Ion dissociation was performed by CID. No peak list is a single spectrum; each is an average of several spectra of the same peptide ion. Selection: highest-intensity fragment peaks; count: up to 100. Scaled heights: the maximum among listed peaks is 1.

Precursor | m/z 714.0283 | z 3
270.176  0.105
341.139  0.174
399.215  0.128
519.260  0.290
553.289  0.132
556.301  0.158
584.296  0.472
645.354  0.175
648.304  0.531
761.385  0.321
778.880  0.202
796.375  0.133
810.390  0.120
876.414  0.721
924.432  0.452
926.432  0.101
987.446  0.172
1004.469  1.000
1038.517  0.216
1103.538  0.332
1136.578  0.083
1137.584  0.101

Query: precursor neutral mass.
Neutral mass = 3 × (m/z − 1.00728) = 2139.063 Da.

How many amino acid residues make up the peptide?
The peptide has 19 residues.

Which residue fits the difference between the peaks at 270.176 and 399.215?
The match is glutamate (E): gap 129.039, residue mass 129.043.

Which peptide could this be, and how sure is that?
VAVEGQPENIVQDIENMVR
Chance of being right: 0.99

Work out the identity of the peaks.
519.260 -> y4+; 648.304 -> y5+ +E; 761.385 -> y6+ +I; 876.414 -> y7+ +D; 1004.469 -> y8+ +Q; 1103.538 -> y9+ +V; 778.880 -> y13++; 270.176 -> b3+ +VAV; 399.215 -> b4+ +E; 584.296 -> b6+ +GQ; 810.390 -> b8+ +PE; 924.432 -> b9+ +N; 1136.578 -> b11+ +IV; 987.446 -> y8-NH3+; 556.301 -> a6+; 341.139 -> internal PEN; 553.289 -> internal PENIV; 1137.584 -> b11+ M+1

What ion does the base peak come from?
The peak at m/z 1004.469 belongs to y8+, i.e. the last 8 residues (QDIENMVR), charge 1+.